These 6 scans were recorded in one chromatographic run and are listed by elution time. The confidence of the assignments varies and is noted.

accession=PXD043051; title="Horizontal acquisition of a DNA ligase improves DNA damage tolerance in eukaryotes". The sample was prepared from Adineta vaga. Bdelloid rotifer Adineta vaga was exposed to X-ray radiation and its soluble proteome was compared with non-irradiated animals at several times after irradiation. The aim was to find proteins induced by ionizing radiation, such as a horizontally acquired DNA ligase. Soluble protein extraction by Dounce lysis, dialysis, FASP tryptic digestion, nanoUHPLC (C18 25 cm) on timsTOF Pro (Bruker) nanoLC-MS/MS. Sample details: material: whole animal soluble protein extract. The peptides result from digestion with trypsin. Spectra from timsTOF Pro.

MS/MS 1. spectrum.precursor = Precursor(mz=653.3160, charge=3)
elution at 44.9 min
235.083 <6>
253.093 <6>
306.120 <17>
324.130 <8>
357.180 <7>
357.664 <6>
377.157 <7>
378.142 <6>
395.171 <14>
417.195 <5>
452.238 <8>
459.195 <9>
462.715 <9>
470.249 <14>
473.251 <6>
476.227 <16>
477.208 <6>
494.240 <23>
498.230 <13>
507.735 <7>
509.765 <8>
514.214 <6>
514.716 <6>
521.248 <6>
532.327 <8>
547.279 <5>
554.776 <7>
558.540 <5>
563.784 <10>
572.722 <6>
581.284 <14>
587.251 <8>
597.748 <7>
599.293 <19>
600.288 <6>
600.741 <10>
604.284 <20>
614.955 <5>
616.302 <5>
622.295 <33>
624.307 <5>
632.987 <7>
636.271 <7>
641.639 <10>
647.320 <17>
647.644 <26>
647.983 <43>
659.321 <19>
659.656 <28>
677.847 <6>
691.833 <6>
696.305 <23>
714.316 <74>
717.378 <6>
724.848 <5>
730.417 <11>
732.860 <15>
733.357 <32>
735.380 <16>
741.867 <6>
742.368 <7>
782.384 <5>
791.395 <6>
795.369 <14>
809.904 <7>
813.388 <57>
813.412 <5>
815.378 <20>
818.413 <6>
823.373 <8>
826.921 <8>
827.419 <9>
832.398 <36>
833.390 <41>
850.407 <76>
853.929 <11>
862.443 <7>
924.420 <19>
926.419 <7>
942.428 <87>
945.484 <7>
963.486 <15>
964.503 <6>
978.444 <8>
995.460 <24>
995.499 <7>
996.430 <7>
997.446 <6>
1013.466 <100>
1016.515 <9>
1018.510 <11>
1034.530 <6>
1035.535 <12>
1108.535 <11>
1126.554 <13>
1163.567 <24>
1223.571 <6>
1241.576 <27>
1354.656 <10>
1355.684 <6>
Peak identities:
470.249,y4
599.293,y5 +E
714.316,y6 +D
357.664,y6^2
813.388,y7 +V
924.420,y8 +E(-h2o)
462.715,y8^2
995.460,y9 +A
498.230,y9^2
1108.535,y10 +I
554.776,y10^2
1223.571,y11 +D
732.860,y13^2 +QL
782.384,y14^2 +V
253.093,b2 +DH
324.130,b3 +A
395.171,b4 +A
494.240,b5 +V
622.295,b6 +Q
735.380,b7 +L
850.407,b8 +D
963.486,b9 +I
1034.530,b10 +A
452.238,y4-18
581.284,y5-18
696.305,y6-18
795.369,y7-18
978.444,y9-17
235.083,b2-18
306.120,b3-18
377.157,b4-18
476.227,b5-18
604.284,b6-18
717.378,b7-18
832.398,b8-18
833.390,b8-17
417.195,b8-17^2
945.484,b9-18
473.251,b9-18^2
1016.515,b10-18
647.320,prec-18^3
647.644,prec-17^3
357.180,int. QLD
647.983,prec-17^3+i
Likeliest peptide: DHAAVQLDIAE(-h2o)VDEHTGR (0.65); else DHAAVQLD(-h2o)IAEVDEHTGR (0.10); else DHAAVQLDIAEVD(-h2o)EHTGR (0.05)

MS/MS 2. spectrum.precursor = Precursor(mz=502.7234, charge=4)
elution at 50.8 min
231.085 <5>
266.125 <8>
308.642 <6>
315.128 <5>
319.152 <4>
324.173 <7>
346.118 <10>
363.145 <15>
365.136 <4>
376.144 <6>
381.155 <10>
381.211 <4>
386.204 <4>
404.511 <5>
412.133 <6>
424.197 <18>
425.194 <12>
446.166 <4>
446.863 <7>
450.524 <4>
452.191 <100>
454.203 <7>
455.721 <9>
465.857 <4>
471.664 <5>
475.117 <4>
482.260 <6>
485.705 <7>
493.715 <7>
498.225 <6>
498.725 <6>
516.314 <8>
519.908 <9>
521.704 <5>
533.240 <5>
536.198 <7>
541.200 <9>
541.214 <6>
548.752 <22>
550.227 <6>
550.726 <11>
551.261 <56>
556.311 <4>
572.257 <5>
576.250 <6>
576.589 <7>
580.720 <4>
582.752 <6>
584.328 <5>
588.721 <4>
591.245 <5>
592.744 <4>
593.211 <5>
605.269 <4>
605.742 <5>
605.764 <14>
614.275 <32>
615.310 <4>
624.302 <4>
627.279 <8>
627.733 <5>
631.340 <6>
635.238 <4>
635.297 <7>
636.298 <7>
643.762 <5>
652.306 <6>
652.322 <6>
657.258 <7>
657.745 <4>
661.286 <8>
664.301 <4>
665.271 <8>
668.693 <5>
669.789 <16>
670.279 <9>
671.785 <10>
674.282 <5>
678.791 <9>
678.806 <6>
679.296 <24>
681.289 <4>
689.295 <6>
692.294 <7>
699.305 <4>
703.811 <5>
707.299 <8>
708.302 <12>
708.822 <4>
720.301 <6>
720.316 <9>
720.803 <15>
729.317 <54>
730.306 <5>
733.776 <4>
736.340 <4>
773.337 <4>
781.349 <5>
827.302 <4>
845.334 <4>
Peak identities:
516.314,y4
455.721,y7^2 +QID(ca)
548.752,y9^2 +GE
614.275,y10^2 +M
678.791,y11^2 +E
729.317,y12^2 +T
266.125,b2 +HQ
381.155,b3 +D
452.191,b4 +A
551.261,b5 +V
652.306,b6 +T
781.349,b7 +E
605.269,y10-18^2
605.764,y10-17^2
669.789,y11-18^2
670.279,y11-17^2
720.316,y12-18^2
720.803,y12-17^2
363.145,b3-18
533.240,b5-18
541.214,b10-17^2
661.286,b12-18^2
424.197,a4
498.225,prec-18^4
Likeliest peptide: HQDAVTEMGEQIDQLQK + a calcium ion in place of two protons (+37.947 Da) (site open) (0.90)

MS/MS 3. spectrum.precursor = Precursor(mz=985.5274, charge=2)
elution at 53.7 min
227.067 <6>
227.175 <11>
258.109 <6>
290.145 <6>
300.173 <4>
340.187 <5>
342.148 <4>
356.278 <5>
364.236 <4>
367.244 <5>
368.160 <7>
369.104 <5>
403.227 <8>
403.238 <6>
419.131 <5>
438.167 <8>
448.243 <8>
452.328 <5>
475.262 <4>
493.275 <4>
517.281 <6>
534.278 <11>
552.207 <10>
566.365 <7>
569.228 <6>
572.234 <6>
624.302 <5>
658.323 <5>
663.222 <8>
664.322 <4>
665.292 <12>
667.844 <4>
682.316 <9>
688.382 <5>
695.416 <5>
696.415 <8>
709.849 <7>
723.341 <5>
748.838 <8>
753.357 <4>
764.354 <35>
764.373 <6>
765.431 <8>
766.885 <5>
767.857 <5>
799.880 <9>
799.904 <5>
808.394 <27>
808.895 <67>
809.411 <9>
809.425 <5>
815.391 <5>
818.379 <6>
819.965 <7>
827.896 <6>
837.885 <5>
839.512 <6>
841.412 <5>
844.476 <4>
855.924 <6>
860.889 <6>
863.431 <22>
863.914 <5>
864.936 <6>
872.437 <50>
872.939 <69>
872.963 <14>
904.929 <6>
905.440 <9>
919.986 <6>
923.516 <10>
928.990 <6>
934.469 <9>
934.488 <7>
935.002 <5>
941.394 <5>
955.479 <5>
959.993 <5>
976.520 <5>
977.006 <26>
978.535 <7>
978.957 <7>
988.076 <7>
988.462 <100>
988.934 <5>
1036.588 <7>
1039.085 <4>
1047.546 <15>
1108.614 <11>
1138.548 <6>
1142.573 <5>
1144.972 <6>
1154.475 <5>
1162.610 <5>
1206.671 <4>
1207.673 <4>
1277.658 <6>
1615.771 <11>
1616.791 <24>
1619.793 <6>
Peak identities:
290.145,y2 +DR
403.227,y3 +I
534.278,y4 +M
764.354,y6 +TE
863.431,y7 +V
934.469,y8 +A
1047.546,y9 +I
1615.771,y14
808.394,y14^2
872.437,y15^2 +K
928.990,y16^2 +I
227.175,b2 +LI
452.328,b4 +KP
695.416,b6 +GE(cam)
1036.588,b9 +NNI
1206.671,b11 +AV
799.880,y14-17^2
863.914,y15-17^2
919.986,y16-18^2
976.520,prec-18^2
977.006,prec-17^2
569.228,int. PGE(cam)NN
682.316,int. PGE(cam)NNI
872.939,y15^2+i
1207.673,b11+i
Likeliest peptide: LIKPGE(cam)NNIAVTEMIDR (0.60); else LIK(cam)PGENNIAVTEMIDR (0.05)

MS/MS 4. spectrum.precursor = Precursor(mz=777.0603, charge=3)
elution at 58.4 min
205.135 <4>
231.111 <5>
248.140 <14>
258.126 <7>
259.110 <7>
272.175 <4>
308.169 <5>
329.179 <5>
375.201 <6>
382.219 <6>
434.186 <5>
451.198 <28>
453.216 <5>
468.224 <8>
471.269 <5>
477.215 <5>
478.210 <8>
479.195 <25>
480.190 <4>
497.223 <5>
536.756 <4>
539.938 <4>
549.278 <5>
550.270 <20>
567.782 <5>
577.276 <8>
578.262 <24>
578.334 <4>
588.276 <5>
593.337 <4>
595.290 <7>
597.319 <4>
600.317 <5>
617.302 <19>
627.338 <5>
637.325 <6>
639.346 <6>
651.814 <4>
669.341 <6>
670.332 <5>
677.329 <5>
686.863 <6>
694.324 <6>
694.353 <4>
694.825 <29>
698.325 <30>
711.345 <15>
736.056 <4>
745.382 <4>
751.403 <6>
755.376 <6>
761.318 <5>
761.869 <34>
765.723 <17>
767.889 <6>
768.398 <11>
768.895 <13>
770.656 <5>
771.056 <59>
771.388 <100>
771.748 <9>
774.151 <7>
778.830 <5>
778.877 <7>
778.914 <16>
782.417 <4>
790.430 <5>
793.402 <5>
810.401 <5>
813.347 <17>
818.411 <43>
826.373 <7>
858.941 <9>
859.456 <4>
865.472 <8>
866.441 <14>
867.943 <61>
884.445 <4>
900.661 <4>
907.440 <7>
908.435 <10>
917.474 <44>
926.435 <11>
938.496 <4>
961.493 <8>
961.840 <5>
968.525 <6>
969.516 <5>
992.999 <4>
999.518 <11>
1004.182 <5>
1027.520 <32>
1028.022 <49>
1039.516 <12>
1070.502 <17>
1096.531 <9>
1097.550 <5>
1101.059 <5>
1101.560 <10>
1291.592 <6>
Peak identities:
375.201,y3 +EAR
698.325,y5 +H(cam)E
813.347,y6 +D
926.435,y7 +L
1039.516,y8 +I
1096.531,y9 +G
617.302,y10^2 +H
711.345,y12^2 +TS
761.869,y13^2 +T
818.411,y14^2 +L
867.943,y15^2 +V
917.474,y16^2 +V
1027.520,y18^2 +GY
1101.059,y19^2 +F
595.290,b5
694.353,b6 +V
908.435,y7-18
651.814,y11-18^2
858.941,y15-18^2
258.126,b2-18
259.110,b2-17
478.210,b4-18
479.195,b4-17
577.276,b5-18
578.262,b5-17
677.329,b6-17
637.325,b12-17^2
248.140,a2
771.056,prec-18^3
771.388,prec-17^3
1028.022,y18^2+i
1101.560,y19^2+i
Likeliest peptide: QFGYVVLTTSHGILDH(cam)EEAR (0.60); else QFGYVVLTTSHGILDHE(cam)EAR (0.15)

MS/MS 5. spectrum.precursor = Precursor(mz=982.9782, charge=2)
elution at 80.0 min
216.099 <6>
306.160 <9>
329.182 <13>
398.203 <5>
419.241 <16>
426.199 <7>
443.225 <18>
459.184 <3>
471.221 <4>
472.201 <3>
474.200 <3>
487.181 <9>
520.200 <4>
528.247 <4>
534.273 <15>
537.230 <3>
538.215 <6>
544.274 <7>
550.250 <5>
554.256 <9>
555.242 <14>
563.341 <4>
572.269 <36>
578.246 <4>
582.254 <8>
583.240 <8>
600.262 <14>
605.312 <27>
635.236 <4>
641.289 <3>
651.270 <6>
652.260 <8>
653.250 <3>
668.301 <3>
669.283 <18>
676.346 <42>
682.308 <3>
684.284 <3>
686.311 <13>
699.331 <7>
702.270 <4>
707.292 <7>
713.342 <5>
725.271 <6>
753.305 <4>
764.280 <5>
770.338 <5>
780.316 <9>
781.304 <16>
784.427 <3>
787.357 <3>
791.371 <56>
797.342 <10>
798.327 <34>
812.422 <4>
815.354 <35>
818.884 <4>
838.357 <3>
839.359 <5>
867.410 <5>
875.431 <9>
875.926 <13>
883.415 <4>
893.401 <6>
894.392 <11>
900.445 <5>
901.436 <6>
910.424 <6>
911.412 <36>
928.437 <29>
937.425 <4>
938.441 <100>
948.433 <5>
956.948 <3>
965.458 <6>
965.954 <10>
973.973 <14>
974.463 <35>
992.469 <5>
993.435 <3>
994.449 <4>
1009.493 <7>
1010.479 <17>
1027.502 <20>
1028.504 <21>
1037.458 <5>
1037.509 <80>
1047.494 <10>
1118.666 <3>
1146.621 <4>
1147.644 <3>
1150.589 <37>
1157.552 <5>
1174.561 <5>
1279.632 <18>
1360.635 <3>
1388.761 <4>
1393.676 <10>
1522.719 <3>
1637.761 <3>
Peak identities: none made
Likeliest peptide: no confident match

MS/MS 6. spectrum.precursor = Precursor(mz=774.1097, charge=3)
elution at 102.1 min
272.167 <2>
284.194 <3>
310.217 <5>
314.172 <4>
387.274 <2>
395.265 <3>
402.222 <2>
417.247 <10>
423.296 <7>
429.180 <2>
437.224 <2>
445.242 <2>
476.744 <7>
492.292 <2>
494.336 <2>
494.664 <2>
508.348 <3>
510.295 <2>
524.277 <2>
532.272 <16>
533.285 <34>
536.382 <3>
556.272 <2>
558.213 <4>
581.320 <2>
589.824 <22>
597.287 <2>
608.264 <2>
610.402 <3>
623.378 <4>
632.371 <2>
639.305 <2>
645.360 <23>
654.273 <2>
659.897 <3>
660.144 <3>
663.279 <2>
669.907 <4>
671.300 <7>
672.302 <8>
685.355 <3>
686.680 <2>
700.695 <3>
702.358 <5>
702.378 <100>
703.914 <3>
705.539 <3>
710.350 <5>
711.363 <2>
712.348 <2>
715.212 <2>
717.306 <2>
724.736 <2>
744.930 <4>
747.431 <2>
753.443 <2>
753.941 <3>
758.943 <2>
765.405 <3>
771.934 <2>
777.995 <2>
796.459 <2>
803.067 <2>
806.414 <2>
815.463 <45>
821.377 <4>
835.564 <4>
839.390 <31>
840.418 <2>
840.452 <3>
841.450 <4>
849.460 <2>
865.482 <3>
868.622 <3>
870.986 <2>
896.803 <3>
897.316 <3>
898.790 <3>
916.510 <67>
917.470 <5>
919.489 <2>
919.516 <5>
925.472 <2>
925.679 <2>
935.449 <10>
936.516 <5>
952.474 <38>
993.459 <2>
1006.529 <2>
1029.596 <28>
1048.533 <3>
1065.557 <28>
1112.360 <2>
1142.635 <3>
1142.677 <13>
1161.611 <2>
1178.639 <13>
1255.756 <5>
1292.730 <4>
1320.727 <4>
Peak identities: none made
Likeliest peptide: no confident match